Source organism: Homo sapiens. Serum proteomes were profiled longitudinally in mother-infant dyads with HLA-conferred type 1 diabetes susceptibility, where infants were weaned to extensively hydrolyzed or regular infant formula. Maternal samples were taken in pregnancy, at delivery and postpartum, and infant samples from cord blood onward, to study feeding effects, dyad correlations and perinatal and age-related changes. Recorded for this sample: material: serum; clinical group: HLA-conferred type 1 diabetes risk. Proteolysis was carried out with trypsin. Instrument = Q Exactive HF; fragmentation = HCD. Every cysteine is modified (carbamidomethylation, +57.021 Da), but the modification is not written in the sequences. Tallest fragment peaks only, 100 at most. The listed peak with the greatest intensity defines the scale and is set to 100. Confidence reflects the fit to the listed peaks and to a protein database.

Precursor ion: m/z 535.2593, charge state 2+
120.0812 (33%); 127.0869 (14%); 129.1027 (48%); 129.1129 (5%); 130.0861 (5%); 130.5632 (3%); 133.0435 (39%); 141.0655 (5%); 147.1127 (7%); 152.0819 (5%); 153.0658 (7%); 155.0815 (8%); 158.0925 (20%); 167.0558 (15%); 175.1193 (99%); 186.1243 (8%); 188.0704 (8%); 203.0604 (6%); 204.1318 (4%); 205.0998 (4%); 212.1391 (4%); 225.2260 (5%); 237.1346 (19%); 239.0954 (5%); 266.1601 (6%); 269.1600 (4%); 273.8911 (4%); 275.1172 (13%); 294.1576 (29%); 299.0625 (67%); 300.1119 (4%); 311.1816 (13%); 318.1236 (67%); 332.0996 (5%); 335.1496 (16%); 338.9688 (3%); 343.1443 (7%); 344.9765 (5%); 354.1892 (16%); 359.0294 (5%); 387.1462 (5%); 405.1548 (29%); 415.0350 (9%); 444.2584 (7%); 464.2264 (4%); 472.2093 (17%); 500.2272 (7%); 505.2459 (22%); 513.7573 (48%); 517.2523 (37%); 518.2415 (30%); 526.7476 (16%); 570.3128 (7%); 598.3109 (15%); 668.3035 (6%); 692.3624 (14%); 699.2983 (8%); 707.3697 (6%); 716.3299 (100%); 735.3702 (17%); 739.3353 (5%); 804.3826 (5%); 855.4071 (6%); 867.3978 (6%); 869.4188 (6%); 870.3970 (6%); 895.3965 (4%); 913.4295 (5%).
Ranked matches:
1. (+43.01)-GPRPFHCR (0.85)
2. another sequence or form (0.15)
Modified residues: carbamylation on the N-terminus
Elemental formula: C45H68N18O11S
Calculated mass: 1068.5036 Da
Explained intensity: 45%
Cleavages seen: 4 of 7
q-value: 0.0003
Protein: Histidine-rich glycoprotein (HRG, P04196)
Position in protein: 446-453
Protein's organism: Homo sapiens
Order taken from the database: G1-R3, P4-F5
Peak labels: 120.08 is F immonium | 129.11 is R immonium | 133.04 is C(cam) immonium | 158.09 is y1-NH3 | 175.12 is y1 | 318.12 is y2-NH3 | 335.15 is y2 | 354.19 is b3 | 472.21 is y3 | 526.75 is precursor-NH3++ | 570.31 is a5 | 598.31 is b5 | 699.30 is y5-NH3 | 716.33 is y5 | 735.37 is b6 | 855.41 is y6-NH3 | 895.40 is b7